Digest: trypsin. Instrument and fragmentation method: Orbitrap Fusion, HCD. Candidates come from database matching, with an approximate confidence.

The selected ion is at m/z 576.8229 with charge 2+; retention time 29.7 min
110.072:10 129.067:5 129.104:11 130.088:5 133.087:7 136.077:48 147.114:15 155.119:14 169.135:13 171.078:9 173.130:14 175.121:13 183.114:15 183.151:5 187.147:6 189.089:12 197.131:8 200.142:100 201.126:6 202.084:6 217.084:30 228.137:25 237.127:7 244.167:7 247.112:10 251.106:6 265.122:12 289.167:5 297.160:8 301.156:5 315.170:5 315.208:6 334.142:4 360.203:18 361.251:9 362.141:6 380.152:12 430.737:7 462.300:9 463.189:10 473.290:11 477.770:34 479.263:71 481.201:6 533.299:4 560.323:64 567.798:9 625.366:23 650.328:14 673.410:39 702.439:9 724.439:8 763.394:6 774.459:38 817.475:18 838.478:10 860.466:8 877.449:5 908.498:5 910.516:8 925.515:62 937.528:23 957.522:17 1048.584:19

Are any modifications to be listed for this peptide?
No, nothing to report.

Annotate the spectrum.
129.104 is y1-H2O; 130.088 is y1-NH3; 136.077 is immonium Y; 147.114 is y1; 200.142 is a2; 228.137 is b2; 297.160 is b3-H2O; 301.156 is internal SNV; 315.170 is b3; 361.251 is y3; 462.300 is y4; 625.366 is y5; 724.439 is y6; 838.478 is y7; 908.498 is y8-NH3; 925.515 is y8

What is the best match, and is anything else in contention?
NLSNVYTTLK (99%)
Probable second peptide in the scan: TDYTLSIANR [z=2] - 175.121 is y1; 217.084 is b2; 289.167 is y2; 360.203 is y3; 380.152 is b3; 473.290 is y4; 481.201 is b4; 560.323 is y5; 673.410 is y6; 774.459 is y7; 937.528 is y8